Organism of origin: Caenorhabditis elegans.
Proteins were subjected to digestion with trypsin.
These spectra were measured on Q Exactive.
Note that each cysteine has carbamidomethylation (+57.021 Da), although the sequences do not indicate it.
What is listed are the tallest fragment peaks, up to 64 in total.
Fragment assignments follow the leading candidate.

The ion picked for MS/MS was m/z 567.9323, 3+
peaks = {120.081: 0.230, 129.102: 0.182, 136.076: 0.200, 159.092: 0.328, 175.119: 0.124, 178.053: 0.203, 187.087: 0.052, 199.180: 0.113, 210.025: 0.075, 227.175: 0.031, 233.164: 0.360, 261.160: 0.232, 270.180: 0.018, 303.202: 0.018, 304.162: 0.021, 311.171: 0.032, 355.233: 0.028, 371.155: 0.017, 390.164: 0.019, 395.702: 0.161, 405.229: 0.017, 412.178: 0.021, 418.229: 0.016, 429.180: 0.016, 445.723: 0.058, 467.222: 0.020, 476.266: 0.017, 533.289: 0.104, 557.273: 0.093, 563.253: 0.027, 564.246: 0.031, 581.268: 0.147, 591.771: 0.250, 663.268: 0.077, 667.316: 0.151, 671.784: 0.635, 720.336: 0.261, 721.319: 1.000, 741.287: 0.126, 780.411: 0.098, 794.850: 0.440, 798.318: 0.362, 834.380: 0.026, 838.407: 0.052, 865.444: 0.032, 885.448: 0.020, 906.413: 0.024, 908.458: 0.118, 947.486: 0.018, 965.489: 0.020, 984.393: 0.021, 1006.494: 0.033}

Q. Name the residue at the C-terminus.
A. Residue: arginine (R).

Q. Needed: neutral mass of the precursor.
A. 1700.775 Da, found by subtracting 1.00728 from the m/z and multiplying the difference by 3.

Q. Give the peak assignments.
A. 175.119 y1 +R, 395.702 y6²⁺, 591.771 y10²⁺, 671.784 y11²⁺ +C, 721.319 y12²⁺ +V, 794.850 y13²⁺ +F, 261.160 b2 +IF, 663.268 y11-NH3²⁺, 233.164 a2, 120.081 imm F, 136.076 imm Y

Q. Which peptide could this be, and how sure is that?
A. IFVCGGYDRGECLR
Certainty: 99%
Probable second peptide in the scan: KPEMAYWGCNYER, 3+, precursor 568.58. Ions: 304.162 y2, 467.222 y3, 557.273 b5, 581.268 y4, 720.336 b6, 798.318 y6, 906.413 b7, 984.393 y7